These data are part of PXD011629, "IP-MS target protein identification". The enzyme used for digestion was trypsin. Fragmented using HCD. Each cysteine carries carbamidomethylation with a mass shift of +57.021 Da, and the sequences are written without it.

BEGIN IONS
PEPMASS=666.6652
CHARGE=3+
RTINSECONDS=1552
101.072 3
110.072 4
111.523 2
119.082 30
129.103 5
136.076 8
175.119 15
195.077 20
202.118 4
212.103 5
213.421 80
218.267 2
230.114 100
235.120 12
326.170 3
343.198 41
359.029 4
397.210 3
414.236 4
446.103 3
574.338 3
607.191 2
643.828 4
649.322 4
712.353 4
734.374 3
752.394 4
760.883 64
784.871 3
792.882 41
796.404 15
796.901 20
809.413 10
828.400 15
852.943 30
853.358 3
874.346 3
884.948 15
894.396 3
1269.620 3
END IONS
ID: QTLATPPM(+15.99)GDVHIAIM(+15.99)DR [probable, 90%]
Mods: oxidation on M8 and oxidation on M16
Molecular formula: C84H140N24O28S2
Precursor mass error: +1.4 ppm
Explained intensity: 64%
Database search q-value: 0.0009
Organism: Homo sapiens
Measured neutral mass: 1996.974 Da
Fragment matches: 101.072: a1, 110.072: immonium H, 175.119: y1, 202.118: a2, 212.103: b2-H2O, 230.114: b2, 326.170: b3-NH3, 343.198: b3, 397.210: b4-NH3, 414.236: b4, 760.883: y14-CH4SO++, 792.882: y14++, 796.404: y15-CH4SO++, 796.901: y15-CH4SO++ isotope, 828.400: y15++, 852.943: y16-CH4SO++, 884.948: y16++